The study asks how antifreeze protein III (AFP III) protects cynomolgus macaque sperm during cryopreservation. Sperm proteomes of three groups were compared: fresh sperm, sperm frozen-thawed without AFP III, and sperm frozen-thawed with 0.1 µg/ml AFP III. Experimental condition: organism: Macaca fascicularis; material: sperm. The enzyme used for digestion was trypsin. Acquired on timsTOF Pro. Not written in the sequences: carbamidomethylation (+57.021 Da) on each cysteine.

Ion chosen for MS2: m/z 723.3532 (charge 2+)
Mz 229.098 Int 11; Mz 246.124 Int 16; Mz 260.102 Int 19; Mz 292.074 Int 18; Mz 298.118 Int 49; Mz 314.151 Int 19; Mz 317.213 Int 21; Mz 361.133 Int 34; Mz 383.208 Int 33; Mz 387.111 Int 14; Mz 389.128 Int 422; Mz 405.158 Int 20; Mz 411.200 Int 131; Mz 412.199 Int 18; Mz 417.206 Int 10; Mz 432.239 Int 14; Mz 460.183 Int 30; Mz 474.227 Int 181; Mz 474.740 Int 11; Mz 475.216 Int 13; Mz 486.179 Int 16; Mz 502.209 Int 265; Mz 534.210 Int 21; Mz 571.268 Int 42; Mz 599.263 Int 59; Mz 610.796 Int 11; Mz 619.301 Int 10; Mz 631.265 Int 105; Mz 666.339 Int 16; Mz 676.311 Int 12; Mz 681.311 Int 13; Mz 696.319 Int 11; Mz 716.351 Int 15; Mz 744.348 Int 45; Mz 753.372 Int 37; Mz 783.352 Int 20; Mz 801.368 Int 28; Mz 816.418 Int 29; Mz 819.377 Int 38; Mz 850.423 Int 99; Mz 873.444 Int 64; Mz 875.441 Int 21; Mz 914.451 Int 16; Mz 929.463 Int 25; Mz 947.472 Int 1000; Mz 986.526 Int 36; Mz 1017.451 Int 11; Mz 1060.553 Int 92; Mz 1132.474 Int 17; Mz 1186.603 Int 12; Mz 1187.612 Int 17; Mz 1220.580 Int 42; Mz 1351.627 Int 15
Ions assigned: 260.102 -> b2 | 460.183 -> b4 | 816.418 -> y8 | 873.444 -> y9 | 986.526 -> y10 | 1186.603 -> y12 | 1187.612 -> y12 iso1
Putative peptide: CVAELGPEAMGALK [fairly confident, 90%]
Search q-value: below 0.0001; Neutral mass: 1444.692 Da; Order not fixed by the main ion series: C1-V2, A3-E4, P7-K14